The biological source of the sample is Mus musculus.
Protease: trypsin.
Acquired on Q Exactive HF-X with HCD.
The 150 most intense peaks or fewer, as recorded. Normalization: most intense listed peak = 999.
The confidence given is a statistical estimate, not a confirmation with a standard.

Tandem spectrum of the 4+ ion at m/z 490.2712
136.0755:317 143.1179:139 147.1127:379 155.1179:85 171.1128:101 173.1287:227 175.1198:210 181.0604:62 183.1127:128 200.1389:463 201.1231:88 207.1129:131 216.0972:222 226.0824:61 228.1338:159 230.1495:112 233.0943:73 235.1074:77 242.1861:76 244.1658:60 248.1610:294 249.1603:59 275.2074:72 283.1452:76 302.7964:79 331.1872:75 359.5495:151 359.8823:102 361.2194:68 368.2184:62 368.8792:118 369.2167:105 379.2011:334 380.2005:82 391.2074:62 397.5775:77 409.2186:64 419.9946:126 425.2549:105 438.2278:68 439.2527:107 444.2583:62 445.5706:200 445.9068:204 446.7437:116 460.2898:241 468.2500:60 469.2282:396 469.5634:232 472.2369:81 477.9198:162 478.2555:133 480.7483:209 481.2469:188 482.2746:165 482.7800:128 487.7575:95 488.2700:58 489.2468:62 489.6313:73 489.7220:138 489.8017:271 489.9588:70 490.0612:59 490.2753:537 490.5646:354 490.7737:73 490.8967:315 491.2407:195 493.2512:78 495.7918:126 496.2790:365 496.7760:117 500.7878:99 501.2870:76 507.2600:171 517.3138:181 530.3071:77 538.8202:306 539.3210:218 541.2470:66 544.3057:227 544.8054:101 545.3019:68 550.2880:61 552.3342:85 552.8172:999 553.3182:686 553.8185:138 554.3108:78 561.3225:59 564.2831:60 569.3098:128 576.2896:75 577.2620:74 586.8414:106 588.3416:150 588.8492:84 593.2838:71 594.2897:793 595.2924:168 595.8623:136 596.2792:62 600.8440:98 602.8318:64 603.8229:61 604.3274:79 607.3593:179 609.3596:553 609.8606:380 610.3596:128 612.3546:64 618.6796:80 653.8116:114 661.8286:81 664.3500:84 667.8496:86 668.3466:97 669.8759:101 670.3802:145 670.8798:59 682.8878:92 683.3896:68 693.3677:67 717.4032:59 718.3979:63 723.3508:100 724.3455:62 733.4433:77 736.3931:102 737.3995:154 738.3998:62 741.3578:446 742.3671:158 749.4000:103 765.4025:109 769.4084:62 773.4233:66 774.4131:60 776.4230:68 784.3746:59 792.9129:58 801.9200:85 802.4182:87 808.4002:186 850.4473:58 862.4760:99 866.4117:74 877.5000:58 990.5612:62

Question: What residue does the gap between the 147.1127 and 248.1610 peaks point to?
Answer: A difference of 101.0483 is observed; it matches threonine (T), residue mass 101.0477.

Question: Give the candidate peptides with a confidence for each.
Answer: NLKEGGHRVLIFSQMTK
Estimated probability: 99%

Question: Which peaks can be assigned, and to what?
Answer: 147.1127 (y1); 200.1389 (a2); 207.1129 (internal FS-28); 216.0972 (internal SQ); 228.1338 (b2); 230.1495 (y2-18); 233.0943 (internal MT); 235.1074 (internal FS); 242.1861 (internal LK); 248.1610 (y2); 331.1872 (b9^3); 368.8792 (b10^3); 369.2167 (b10^3 isotope); 379.2011 (y3); 380.2005 (y3 isotope); 438.2278 (b8-17^2); 446.7437 (b8^2); 468.2500 (b4-17); 487.7575 (b9-17^2); 489.2468 (y4-18); 496.2790 (b9^2); 496.7760 (b9^2 isotope); 507.2600 (y4); 544.3057 (b10-17^2); 544.8054 (b10-17^2 isotope); 545.3019 (b10-17^2 2nd isotope); 552.8172 (b10^2); 553.3182 (b10^2 isotope); 553.8185 (b10^2 2nd isotope); 576.2896 (y5-18); 577.2620 (y5-17); 594.2897 (y5); 595.2924 (y5 isotope); 600.8440 (b11-17^2); 609.3596 (b11^2); 609.8606 (b11^2 isotope); 610.3596 (b11^2 2nd isotope); 682.8878 (b12^2); 683.3896 (b12^2 isotope); 717.4032 (b13-18^2); 723.3508 (y6-18); 724.3455 (y6-17); 737.3995 (y13^2); 741.3578 (y6); 742.3671 (y6 isotope); 792.9129 (y14-18^2); 801.9200 (y14^2); 802.4182 (y14^2 isotope)

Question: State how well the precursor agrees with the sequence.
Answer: The theoretical value, m/z 490.2715, yields a relative error of -0.5 ppm.

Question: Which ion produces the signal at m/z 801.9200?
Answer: That peak, m/z 801.9200, is y14^2: the last 14 residues (EGGHRVLIFSQMTK), charge 2+.